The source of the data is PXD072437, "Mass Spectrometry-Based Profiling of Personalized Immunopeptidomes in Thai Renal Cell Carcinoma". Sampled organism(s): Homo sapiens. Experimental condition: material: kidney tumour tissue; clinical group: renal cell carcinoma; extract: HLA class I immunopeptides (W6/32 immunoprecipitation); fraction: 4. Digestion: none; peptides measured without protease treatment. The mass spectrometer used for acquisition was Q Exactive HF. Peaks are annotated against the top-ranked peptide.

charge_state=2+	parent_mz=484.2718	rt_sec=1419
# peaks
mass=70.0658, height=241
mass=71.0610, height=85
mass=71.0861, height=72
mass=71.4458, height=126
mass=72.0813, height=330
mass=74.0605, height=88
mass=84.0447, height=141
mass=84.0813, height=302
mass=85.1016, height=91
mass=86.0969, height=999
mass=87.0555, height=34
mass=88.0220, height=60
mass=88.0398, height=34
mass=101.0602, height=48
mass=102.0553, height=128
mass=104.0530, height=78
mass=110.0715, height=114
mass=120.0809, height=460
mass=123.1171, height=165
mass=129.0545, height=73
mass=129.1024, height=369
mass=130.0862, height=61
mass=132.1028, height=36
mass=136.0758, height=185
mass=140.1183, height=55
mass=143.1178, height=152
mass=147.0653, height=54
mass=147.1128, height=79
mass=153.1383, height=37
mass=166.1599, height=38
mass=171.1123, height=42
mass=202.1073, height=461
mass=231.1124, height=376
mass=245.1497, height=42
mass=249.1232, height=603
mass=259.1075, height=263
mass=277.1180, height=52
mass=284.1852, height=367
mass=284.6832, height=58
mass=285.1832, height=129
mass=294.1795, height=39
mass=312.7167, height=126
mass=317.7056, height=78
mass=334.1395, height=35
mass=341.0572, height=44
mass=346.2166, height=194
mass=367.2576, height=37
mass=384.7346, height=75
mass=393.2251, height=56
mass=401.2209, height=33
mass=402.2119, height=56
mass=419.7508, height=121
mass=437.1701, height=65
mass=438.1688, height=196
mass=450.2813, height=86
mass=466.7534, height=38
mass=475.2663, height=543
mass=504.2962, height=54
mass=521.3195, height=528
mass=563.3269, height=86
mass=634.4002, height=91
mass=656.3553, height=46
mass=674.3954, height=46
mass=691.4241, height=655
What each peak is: 84.0447 (Imm-E-H2O) | 84.0813 (Imm-K-NH3) | 86.0969 (Imm-L/I) | 102.0553 (a1) | 120.0809 (Imm-F) | 129.1024 (y1-H2O) | 130.0862 (y1-NH3) | 143.1178 (internal-GL-CO) | 147.1128 (y1) | 171.1123 (internal-GL) | 249.1232 (a2) | 259.1075 (b2-H2O) | 277.1180 (b2) | 294.1795 (y2) | 317.7056 (y5^2+) | 334.1395 (b3) | 346.2166 (y6^2+) | 402.2119 (b7-H2O^2+) | 419.7508 (y7^2+) | 450.2813 (y3) | 475.2663 (precursor-H2O^2+) | 504.2962 (y4-NH3) | 521.3195 (y4) | 634.4002 (y5) | 656.3553 (b6-H2O) | 674.3954 (y6-NH3) | 691.4241 (y6)
Best match: EFGLARFK
Assignment confidence: 99%
PTMs: none; Molecular formula: C46H70N12O11; Calculated monoisotopic mass: 966.5287 Da; Precursor mass error: +0.4 ppm; Cleavages seen: 7 of 7; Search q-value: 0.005; From protein: PRELI domain-containing protein 1, mitochondrial (PRELID1, Q9Y255); Protein's organism: Homo sapiens